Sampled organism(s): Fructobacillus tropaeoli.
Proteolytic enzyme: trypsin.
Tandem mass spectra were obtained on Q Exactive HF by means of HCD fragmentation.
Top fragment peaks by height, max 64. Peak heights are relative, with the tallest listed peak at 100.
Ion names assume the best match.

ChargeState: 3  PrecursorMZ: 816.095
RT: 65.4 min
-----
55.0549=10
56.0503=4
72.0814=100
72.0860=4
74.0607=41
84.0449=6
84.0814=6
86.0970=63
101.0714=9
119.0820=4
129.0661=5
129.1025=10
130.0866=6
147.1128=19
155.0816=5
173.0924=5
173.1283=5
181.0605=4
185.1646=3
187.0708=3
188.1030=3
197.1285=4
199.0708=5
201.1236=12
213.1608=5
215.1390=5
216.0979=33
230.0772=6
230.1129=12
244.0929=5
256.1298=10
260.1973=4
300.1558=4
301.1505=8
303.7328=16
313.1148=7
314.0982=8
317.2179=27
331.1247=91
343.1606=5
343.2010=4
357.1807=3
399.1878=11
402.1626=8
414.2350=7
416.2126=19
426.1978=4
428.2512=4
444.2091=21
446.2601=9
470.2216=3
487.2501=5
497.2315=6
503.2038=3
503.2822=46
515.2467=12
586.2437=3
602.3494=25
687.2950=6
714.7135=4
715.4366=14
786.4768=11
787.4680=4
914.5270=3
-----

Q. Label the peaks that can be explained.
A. 72.0814 [imm(V)] | 331.1247 [b3] | 86.0970 [imm(L/I)] | 503.2822 [y5] | 74.0607 [y1²⁺] | 216.0979 [b2] | 317.2179 [y3] | 602.3494 [y6] | 444.2091 [b4] | 147.1128 [y1] | 416.2126 [a4] | 715.4366 [y7] | 230.1129 [internal-TQ] | 515.2467 [b5] | 201.1236 [internal-TV] | 786.4768 [y8] | 129.1025 [y1-H2O] | 101.0714 [imm(Q)] | 446.2601 [y4] | 301.1505 [internal-TQA] | 314.0982 [b3-NH3] | 414.2350 [internal-LTQA] | 313.1148 [b3-H2O] | 84.0449 [imm(E-H2O)] | 230.0772 [internal-ND] | 130.0866 [y1-NH3] | 497.2315 [b5-H2O] | 687.2950 [b7] | 84.0814 [imm(K-NH3)] | 244.0929 [internal-AGD] | 199.0708 [b2-NH3] | 173.1283 [internal-TV-CO] | 343.1606 [internal-NDI] | 173.0924 [internal-TA] | 215.1390 [internal-LT] | 213.1608 [internal-VL] | 487.2501 [a5] | 129.0661 [internal-AG] | 155.0816 [internal-TA-H2O] | 300.1558 [internal-DIA] | 260.1973 [y2] | 428.2512 [y4-H2O] | 426.1978 [b4-H2O] | 197.1285 [internal-LT-H2O] | 914.5270 [y9] | 187.0708 [internal-GE] | 188.1030 [a2] | 185.1646 [internal-VL-CO]

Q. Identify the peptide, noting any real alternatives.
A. TNDIAGDGTTTATVLTQAIVGEGLK (very high)

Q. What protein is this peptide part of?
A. Chaperonin GroEL (groEL, A0A3F3GZF0), residues 80 to 104.

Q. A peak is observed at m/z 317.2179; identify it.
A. Assignment for m/z 317.2179: y3, i.e. the last 3 residues (GLK), charge 1+.

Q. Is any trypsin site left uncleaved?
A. Zero.

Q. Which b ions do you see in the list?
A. b2, b3, b4, b5 and b7.